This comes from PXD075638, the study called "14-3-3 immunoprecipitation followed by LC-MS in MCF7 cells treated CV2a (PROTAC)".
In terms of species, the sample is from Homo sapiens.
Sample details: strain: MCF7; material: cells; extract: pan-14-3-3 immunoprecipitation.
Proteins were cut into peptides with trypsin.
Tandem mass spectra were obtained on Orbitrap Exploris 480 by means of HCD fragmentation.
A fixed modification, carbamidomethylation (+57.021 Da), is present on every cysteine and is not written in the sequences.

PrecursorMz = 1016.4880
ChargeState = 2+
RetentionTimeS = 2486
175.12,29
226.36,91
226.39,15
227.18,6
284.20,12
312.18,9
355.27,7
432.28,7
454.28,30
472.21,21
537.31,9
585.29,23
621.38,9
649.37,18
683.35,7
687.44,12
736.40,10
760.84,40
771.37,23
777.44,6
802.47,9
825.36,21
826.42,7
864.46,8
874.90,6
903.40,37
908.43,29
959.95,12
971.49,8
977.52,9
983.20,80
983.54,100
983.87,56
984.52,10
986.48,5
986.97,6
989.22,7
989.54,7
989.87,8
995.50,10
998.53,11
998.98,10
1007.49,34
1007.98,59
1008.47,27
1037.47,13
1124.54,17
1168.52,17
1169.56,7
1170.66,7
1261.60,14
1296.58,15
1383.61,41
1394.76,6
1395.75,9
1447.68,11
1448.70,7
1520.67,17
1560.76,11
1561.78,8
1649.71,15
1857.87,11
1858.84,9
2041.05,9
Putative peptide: LLGVEHSQMEHWLCHR 99%
Chemical formula: C88H134N28O24S2 | Precursor mass error: +2.3 ppm | Matched intensity: 50% | Bond coverage: 15 of 15 | Protein: Unconventional myosin-Vb (MYO5B, Q9ULV0) | Residues: 364-379 | Observed mass: 2030.961 Da | Order taken from the database: none
Assigned peaks: y1 = 175.12 | b2 = 227.18 | b3 = 284.20 | y2 = 312.18 | y3 = 472.21 | y4 = 585.29 | a6 = 621.38 | b6 = 649.37 | b7 = 736.40 | y11^2 = 760.84 | y5 = 771.37 | y12^2 = 825.36 | b8 = 864.46 | y13^2 = 874.90 | y14^2 = 903.40 | y6 = 908.43 | y15^2 = 959.95 | b9 = 995.50 | p-H2O^2 = 1007.49 | p-NH3^2 = 1007.98 | y7 = 1037.47 | b10 = 1124.54 | y8 = 1168.52 | b11 = 1261.60 | y9 = 1296.58 | y10 = 1383.61 | b12 = 1447.68 | y11 = 1520.67 | b13 = 1560.76 | y12 = 1649.71 | b15 = 1857.87